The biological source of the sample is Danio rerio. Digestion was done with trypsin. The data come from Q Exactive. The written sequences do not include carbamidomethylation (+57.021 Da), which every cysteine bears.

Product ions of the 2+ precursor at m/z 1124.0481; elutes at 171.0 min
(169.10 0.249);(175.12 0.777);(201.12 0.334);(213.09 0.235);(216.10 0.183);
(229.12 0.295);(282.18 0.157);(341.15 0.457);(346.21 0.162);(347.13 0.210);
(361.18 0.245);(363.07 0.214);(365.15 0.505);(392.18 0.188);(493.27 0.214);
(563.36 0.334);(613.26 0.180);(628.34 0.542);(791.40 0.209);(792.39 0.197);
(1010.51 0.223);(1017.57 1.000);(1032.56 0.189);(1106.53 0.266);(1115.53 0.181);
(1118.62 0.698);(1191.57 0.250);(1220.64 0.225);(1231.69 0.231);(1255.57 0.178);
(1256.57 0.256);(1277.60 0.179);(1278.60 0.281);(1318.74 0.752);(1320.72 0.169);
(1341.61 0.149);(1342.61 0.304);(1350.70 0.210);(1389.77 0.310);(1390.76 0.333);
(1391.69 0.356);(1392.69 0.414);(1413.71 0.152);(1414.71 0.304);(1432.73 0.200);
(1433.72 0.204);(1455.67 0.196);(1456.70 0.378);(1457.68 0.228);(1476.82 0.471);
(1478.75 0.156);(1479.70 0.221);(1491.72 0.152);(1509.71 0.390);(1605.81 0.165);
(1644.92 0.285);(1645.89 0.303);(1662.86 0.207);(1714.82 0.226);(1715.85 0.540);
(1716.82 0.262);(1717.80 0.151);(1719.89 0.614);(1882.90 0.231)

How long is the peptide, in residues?
Residues: 20.

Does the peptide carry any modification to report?
None to report.

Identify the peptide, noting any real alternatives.
NSYYGGESASITPLEDLFKR
Assignment confidence: 99%

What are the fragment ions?
175.12 -> y1, 563.36 -> y4, 1017.57 -> y8, 1118.62 -> y9, 1231.69 -> y10, 1318.74 -> y11, 1389.77 -> y12, 1476.82 -> y13, 1662.86 -> y15, 1719.89 -> y16, 365.15 -> b3, 347.13 -> b3-H2O, 1115.53 -> p-NH3++
Likely also present: DLYANNVLSGGTTM[+15.9949]YPGIADR/2 at m/z 1122.53, with 229.12 -> b2, 361.18 -> y3, 628.34 -> y6, 791.40 -> y7, 1341.61 -> y13